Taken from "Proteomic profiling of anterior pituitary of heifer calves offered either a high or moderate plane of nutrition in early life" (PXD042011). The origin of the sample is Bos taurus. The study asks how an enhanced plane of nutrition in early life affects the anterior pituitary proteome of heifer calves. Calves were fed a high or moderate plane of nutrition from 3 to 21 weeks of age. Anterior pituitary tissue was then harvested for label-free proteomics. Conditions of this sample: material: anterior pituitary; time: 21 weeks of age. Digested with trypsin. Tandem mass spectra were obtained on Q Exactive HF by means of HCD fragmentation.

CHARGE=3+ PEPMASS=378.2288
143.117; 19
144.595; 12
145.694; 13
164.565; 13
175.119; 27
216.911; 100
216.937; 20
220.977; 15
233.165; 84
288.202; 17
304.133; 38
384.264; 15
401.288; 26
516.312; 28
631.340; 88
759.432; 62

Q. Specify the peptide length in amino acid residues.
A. The peptide has 9 residues.

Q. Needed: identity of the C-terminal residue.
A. Arginine, R.

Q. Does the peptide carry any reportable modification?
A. No, nothing to report.

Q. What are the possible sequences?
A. LFLKDDLLR 99%

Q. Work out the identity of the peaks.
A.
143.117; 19 [?]
144.595; 12 [?]
145.694; 13 [?]
164.565; 13 [?]
175.119; 27 [y1]
216.911; 100 [?]
216.937; 20 [?]
220.977; 15 [?]
233.165; 84 [a2]
288.202; 17 [y2]
304.133; 38 [?]
384.264; 15 [y3-NH3]
401.288; 26 [y3]
516.312; 28 [y4]
631.340; 88 [y5]
759.432; 62 [y6]

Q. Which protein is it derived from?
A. Dickkopf like acrosomal protein 1 (DKKL1, A0A3Q1MP85), residues 109 to 117.

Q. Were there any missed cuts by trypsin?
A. 1, located after K4.

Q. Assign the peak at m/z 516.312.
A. The peak at m/z 516.312 is y4: the last 4 residues (DLLR), charge 1+.